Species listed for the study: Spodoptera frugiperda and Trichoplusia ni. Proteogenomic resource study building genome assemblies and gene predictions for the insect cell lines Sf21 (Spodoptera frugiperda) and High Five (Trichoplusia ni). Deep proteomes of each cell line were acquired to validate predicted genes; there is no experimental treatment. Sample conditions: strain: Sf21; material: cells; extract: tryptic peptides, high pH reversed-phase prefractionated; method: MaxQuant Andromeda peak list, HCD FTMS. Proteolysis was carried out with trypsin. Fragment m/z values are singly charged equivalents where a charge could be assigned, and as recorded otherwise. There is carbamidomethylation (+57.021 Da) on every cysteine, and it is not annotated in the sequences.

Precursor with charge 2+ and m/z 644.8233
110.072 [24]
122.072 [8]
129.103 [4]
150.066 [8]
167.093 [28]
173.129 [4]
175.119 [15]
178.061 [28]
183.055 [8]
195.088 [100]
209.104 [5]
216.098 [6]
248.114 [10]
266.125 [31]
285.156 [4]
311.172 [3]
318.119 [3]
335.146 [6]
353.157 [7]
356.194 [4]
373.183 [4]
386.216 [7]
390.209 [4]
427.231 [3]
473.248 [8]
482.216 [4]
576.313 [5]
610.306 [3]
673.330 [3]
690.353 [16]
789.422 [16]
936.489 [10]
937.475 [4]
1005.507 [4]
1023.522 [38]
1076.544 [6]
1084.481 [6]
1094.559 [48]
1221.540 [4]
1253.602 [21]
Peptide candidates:
1. GHASFVNSVSGAR - 99%
Modifications: none; Calculated monoisotopic mass: 1287.6320 Da; Matched intensity: 75%; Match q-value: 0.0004
Labelled peaks:
175.119  y1
390.209  y4
576.313  y6
690.353  y7
789.422  y8
936.489  y9
1023.522  y10
1094.559  y11
195.088  b2
266.125  b3
353.157  b4
373.183  y4-NH3
673.330  y7-NH3
1005.507  y10-H2O
1076.544  y11-H2O
248.114  b3-H2O
335.146  b4-H2O
482.216  b5-H2O
167.093  a2
209.104  internal HA
216.098  internal SGA
110.072  Imm-H